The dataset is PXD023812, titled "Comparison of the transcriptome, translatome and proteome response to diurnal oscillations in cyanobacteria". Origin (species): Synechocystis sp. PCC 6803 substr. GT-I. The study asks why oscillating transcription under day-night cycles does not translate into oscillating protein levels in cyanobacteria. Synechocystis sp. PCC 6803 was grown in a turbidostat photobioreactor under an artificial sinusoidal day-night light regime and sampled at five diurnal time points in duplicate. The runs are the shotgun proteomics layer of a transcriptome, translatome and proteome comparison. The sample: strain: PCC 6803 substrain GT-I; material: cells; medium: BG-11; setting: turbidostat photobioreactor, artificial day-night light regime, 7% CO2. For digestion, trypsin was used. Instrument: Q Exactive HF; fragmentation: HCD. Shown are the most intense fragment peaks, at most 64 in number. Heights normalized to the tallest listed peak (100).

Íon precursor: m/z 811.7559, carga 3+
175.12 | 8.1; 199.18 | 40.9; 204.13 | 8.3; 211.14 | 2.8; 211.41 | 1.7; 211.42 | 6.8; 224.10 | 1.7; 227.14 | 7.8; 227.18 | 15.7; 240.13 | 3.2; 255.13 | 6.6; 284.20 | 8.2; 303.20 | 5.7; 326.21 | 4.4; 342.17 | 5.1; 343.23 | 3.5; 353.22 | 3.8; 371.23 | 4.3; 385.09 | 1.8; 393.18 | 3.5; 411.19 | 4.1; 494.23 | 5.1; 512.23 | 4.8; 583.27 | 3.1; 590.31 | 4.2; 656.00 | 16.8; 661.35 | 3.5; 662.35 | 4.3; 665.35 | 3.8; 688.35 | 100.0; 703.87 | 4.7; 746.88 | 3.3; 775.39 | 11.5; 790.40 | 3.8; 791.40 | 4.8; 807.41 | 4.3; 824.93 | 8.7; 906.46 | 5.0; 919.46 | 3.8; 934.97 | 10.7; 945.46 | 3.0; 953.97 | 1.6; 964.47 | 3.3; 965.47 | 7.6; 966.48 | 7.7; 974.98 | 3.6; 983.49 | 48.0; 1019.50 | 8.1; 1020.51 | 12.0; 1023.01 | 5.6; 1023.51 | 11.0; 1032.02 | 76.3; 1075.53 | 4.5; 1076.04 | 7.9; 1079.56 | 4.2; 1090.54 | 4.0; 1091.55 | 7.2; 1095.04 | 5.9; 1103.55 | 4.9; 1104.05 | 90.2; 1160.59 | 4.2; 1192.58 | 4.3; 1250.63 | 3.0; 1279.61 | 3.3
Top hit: LIGSPPGYVGYNEGGQLTEAVRR (prob. 0.99)
Mods: none; Elemental formula: C107H169N31O34; Calculated monoisotopic mass: 2432.2448 Da; Intensity explained: 56%; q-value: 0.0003; From protein: ATP-dependent Clp protease regulatory subunit (clpC, Q55662); Taxon: Synechocystis sp.
Peak labels:
175.12 | 8.1 = y1; 199.18 | 40.9 = a2; 204.13 | 8.3 = ?; 211.14 | 2.8 = ?; 211.41 | 1.7 = ?; 211.42 | 6.8 = ?; 224.10 | 1.7 = ?; 227.14 | 7.8 = ?; 227.18 | 15.7 = b2; 240.13 | 3.2 = ?; 255.13 | 6.6 = ?; 284.20 | 8.2 = b3; 303.20 | 5.7 = ?; 326.21 | 4.4 = ?; 342.17 | 5.1 = ?; 343.23 | 3.5 = a4; 353.22 | 3.8 = b4-H2O; 371.23 | 4.3 = b4; 385.09 | 1.8 = ?; 393.18 | 3.5 = ?; 411.19 | 4.1 = ?; 494.23 | 5.1 = ?; 512.23 | 4.8 = ?; 583.27 | 3.1 = ?; 590.31 | 4.2 = ?; 656.00 | 16.8 = ?; 661.35 | 3.5 = ?; 662.35 | 4.3 = ?; 665.35 | 3.8 = y12++; 688.35 | 100.0 = ?; 703.87 | 4.7 = ?; 746.88 | 3.3 = y13++; 775.39 | 11.5 = y14++; 790.40 | 3.8 = ?; 791.40 | 4.8 = ?; 807.41 | 4.3 = ?; 824.93 | 8.7 = y15++; 906.46 | 5.0 = y16++; 919.46 | 3.8 = ?; 934.97 | 10.7 = y17++; 945.46 | 3.0 = ?; 953.97 | 1.6 = ?; 964.47 | 3.3 = ?; 965.47 | 7.6 = ?; 966.48 | 7.7 = ?; 974.98 | 3.6 = y18-NH3++; 983.49 | 48.0 = y18++; 1019.50 | 8.1 = ?; 1020.51 | 12.0 = ?; 1023.01 | 5.6 = y19-H2O++; 1023.51 | 11.0 = y19-NH3++; 1032.02 | 76.3 = y19++; 1075.53 | 4.5 = y20++; 1076.04 | 7.9 = y20++ 13C; 1079.56 | 4.2 = ?; 1090.54 | 4.0 = ?; 1091.55 | 7.2 = ?; 1095.04 | 5.9 = y21-H2O++; 1103.55 | 4.9 = ?; 1104.05 | 90.2 = y21++; 1160.59 | 4.2 = y22++; 1192.58 | 4.3 = ?; 1250.63 | 3.0 = ?; 1279.61 | 3.3 = ?